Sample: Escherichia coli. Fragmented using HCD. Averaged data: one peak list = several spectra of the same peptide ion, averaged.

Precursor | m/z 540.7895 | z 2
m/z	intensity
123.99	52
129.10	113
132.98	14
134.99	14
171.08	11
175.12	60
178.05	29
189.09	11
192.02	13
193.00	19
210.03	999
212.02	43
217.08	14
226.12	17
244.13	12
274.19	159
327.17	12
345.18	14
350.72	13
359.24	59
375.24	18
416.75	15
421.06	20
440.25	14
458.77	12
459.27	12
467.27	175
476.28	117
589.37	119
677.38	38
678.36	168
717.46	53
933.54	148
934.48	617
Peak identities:
y1 +R 175.12
y3 +SL 375.24
y4 +T 476.28
y5 +L 589.37
y6 +K 717.46
y6^2 359.24
y7^2 +D 416.75
y8 +T 933.54
y8^2 467.27
y6-NH3^2 350.72
int TDK-H2O 327.17
int TDK 345.18
Match: M[Oxidation]TDKLTSLR
Reliability: near certain
Monoisotopic mass: 1079.5645 Da; Source protein: Transaldolase B (talB, P0A870); Taxon: Escherichia coli